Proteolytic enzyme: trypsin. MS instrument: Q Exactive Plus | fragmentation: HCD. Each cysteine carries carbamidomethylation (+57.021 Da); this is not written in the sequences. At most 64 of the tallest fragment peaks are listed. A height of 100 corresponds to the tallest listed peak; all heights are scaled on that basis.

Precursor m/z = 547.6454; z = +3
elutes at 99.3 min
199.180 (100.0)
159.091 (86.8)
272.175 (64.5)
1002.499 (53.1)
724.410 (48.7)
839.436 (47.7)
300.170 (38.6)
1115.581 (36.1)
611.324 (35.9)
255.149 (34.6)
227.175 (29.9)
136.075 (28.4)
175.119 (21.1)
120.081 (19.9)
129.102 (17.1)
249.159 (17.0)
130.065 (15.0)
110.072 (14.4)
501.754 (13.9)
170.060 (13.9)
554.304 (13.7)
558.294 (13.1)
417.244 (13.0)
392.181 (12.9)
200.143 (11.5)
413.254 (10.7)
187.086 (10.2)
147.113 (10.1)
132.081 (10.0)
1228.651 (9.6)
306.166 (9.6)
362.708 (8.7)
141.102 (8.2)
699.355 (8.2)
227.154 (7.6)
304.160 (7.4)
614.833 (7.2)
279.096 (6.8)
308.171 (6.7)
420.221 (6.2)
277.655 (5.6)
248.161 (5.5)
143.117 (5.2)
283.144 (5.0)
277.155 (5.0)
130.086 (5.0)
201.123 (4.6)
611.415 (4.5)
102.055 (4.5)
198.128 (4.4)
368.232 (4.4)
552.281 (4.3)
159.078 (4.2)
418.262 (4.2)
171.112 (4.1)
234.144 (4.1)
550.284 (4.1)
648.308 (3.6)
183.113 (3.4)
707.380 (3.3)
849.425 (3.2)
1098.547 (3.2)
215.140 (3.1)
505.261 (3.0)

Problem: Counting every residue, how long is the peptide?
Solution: 13 residues.

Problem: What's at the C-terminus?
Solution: It is arginine (R).

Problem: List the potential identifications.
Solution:
1. LLWLLYDLGHLER (confidence 99%)

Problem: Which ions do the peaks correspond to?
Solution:
- E immonium, 102.055
- H immonium, 110.072
- Y immonium, 136.075
- internal-LG-CO, 143.117
- W immonium, 159.091
- internal-LG, 171.112
- y1, 175.119
- a2, 199.180
- b2, 227.175
- internal-LY-CO, 249.159
- internal-LW-CO, 272.175
- internal-LY, 277.155
- y4++, 277.655
- internal-YD, 279.096
- internal-LW, 300.170
- y2, 304.160
- y5++, 306.166
- internal-LGH, 308.171
- y6++, 362.708
- internal-LYD, 392.181
- b3, 413.254
- y3, 417.244
- y7++, 420.221
- y8++, 501.754
- internal-LLYD, 505.261
- y4, 554.304
- y9++, 558.294
- y5, 611.324
- y10++, 614.833
- y6-NH3, 707.380
- y6, 724.410
- y7, 839.436
- y8, 1002.499
- y9-NH3, 1098.547
- y9, 1115.581

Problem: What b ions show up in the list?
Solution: b2 and b3.

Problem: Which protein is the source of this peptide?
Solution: Menin (MEN1, O00255), residues 263 to 275.

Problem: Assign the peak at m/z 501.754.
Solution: Peak m/z 501.754 -> y8++: the last 8 residues (YDLGHLER), charge 2+.